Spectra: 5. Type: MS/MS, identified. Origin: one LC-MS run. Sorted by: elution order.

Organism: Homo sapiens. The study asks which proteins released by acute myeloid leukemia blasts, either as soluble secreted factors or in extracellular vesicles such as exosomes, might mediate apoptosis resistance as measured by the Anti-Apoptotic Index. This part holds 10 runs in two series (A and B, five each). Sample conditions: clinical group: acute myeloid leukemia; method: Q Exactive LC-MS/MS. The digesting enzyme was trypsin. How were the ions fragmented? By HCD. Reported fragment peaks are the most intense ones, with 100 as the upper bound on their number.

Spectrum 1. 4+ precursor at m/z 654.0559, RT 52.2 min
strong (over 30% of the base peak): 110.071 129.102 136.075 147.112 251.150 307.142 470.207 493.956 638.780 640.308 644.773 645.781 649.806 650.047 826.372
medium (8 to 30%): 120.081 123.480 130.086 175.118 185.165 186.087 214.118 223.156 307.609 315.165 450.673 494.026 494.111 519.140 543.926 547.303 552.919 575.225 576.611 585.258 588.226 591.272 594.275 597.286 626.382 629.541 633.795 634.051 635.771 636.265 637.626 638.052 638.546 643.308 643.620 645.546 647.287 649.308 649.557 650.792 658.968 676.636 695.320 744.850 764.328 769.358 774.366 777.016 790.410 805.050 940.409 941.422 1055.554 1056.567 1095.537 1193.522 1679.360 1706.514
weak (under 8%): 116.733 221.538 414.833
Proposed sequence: HM[+15.9949]NGYGSHTFKLVNANGEAVYC[+57.0215]K - high, 99%
Mass error: +1.7 ppm; Explained intensity: 47%; Observed mass: 2612.194 Da; Order taken from the database: H1-H8, T9-K11, N14-A15, A19-V20
Annotation: H immonium 110.071, F immonium 120.081, y1-H2O 129.102, y1-NH3 130.086, Y immonium 136.075, y1 147.112, int(NA) 186.087, int(VN) 214.118, y2 307.142, b8^2+ 450.673, y3 470.207, prec-CH4SO^4+ 638.052, b11^2+ 638.780, y5 640.308, prec-H2O^4+ 649.557, prec-NH3^4+ 649.806, b12^2+ 695.320, b13^2+ 744.850, y6 769.358, y7 826.372, y8 940.409

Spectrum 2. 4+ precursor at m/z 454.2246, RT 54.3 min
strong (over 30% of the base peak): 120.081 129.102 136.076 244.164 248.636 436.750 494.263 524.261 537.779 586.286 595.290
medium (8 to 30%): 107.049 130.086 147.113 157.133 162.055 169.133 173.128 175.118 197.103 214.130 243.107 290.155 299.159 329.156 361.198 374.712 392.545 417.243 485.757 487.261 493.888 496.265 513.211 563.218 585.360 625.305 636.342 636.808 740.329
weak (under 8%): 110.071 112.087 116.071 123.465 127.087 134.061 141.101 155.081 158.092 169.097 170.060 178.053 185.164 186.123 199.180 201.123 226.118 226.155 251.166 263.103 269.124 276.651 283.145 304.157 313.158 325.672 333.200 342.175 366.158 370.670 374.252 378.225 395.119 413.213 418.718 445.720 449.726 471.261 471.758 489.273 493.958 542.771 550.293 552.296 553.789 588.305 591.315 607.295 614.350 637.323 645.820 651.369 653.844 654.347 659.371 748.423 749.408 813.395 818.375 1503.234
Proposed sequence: GRFYTDSN[+0.9840]GREILER - high, 99%
Mass error: -3.4 ppm; Explained intensity: 56%; Observed mass: 1812.869 Da; Order taken from the database: G9-R10, E11-I12
Annotation: R-NH3 immonium 112.087, F immonium 120.081, Y immonium 136.076, y1-NH3 158.092, y1 175.118, b2-NH3 197.103, b2 214.130, y2 304.157, b5^2+ 313.158, int(N[+0.9840]GR) 329.156, a3 333.200, b3 361.198, b6^2+ 370.670, y3 417.243, y7^2+ 436.750, prec-H2O^4+ 449.726, y8-NH3^2+ 485.757, y8^2+ 494.263, a4 496.265, b4 524.261, y9^2+ 537.779, y14^3+ 586.286, y10^2+ 595.290, b5-H2O 607.295, b5 625.305, y11-H2O^2+ 636.808, y11^2+ 645.820, y5 659.371, b6 740.329

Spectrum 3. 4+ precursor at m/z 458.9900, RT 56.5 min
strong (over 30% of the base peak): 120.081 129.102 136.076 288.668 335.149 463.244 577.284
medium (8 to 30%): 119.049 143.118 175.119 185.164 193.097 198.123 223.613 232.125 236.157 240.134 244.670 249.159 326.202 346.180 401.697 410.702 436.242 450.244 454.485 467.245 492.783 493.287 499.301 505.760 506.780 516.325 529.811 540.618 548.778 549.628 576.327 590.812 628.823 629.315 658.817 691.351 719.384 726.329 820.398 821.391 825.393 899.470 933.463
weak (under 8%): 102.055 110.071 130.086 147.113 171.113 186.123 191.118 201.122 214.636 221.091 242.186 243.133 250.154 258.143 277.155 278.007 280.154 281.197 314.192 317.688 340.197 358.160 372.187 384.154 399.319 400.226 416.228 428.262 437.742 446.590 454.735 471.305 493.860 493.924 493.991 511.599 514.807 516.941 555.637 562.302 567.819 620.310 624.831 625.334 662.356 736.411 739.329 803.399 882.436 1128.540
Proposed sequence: [+42.0106]-KKFAYGYIEDLKC[+57.0215]R - high, 98%
Mass error: +1.0 ppm; Explained intensity: 58%; Observed mass: 1831.931 Da; Order taken from the database: K2-A4
Annotation: E immonium 102.055, F immonium 120.081, Y immonium 136.076, a1 143.118, b1 171.113, y1 175.119, int(YG-CO) 193.097, b3-H2O^2+ 214.636, int(YG) 221.091, y3-NH3^2+ 223.613, y3^2+ 232.125, int(LK) 242.186, int(IE) 243.133, int(YI-CO) 249.159, b4-H2O^2+ 250.154, int(YI) 277.155, y4-NH3^2+ 280.154, b2-H2O 281.197, y4^2+ 288.668, y2 335.149, y5^2+ 346.180, int(IED) 358.160, int(YGY) 384.154, y6-H2O^2+ 401.697, y6^2+ 410.702, b3-H2O 428.262, prec-H2O^4+ 454.485, prec-NH3^4+ 454.735, y3 463.244, y7^2+ 467.245, b4-H2O 499.301, y8^2+ 548.778, y4 576.327, y9^2+ 577.284, b10-H2O^2+ 620.310, b10^2+ 629.315, y10^2+ 658.817, y5 691.351, b6-H2O 719.384, y6 820.398

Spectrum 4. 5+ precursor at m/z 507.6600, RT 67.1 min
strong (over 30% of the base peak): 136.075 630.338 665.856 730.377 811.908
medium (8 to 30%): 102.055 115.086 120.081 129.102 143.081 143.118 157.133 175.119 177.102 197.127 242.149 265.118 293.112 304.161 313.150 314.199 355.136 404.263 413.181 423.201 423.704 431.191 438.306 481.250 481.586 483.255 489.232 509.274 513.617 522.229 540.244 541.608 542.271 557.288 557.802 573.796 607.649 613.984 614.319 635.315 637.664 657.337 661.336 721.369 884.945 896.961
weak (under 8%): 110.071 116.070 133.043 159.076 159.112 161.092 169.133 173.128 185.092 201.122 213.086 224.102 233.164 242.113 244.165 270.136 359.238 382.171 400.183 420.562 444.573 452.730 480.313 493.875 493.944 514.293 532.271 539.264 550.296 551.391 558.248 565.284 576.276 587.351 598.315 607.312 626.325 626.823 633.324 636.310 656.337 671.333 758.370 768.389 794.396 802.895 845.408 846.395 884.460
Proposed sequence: AAVPSGASTGIYEALELRDNDKTR - high, 99%
Mass error: -5.4 ppm; Explained intensity: 58%; Observed mass: 2533.264 Da; Order taken from the database: P4-G6, A7-T9, G10-I11, R18-D19, N20-D21, K22-T23
Annotation: E immonium 102.055, a2 115.086, Y immonium 136.075, b2 143.081, int(AS) 159.076, int(VP-CO) 169.133, y1 175.119, int(PS) 185.092, int(VP) 197.127, int(PSG-H2O) 224.102, int(PSG) 242.113, b3 242.149, int(YE-CO) 265.118, int(YE) 293.112, int(PSGA) 313.150, int(PSGAS) 400.183, y3 404.263, y10^3+ 420.562, y7^2+ 452.730, b6 483.255, y8^2+ 509.274, y13^3+ 541.608, y9-NH3^2+ 565.284, y9^2+ 573.796, y15^3+ 598.315, y10^2+ 630.338, y5 633.324, y11-NH3^2+ 657.337, y11^2+ 665.856, y12-H2O^2+ 721.369, y12^2+ 730.377, y13-H2O^2+ 802.895, y13^2+ 811.908, y15^2+ 896.961

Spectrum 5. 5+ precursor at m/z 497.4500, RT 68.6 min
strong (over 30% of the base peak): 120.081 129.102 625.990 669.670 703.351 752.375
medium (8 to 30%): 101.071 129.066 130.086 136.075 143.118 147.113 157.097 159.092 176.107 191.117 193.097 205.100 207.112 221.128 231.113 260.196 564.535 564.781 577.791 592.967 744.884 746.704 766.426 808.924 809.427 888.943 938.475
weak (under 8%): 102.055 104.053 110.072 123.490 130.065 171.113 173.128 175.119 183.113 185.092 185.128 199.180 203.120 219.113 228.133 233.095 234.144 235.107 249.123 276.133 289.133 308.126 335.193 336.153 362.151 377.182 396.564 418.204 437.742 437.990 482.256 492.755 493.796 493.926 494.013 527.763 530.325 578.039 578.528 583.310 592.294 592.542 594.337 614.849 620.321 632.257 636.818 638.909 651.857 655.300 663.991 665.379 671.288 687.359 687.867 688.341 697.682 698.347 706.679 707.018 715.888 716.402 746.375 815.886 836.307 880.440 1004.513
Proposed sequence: VGAFTMVC[+57.0215]KDADEAKRVESQLK picked at isotope +1 - fairly high, 90%
Explained intensity: 62%; Observed mass: 2482.214 Da (M+1 peak); Order taken from the database: V1-G2, D10-A11, E13-Q20
Annotation: Q immonium 101.071, E immonium 102.055, M immonium 104.053, F immonium 120.081, int(GA) 129.066, a2 129.102, y1-NH3 130.086, y1 147.113, b2 157.097, int(AF-CO) 191.117, int(TM-CO) 205.100, int(AF) 219.113, int(FT-CO) 221.128, b3 228.133, int(FT-H2O) 231.113, int(TM) 233.095, int(FT) 249.123, y2 260.196, int(GAF) 276.133, int(C[+57.0215]K) 289.133, int(GAFT) 377.182, y10^3+ 396.564, y15^3+ 592.967, y10^2+ 594.337, y16^3+ 625.990, y11^2+ 651.857, y17^3+ 669.670, b7-H2O 688.341, y18^3+ 703.351, y13^2+ 744.884, y19^3+ 752.375, y14^2+ 808.924, y14^2+ isotope 809.427, y15-NH3^2+ 880.440, y15^2+ 888.943, y16^2+ 938.475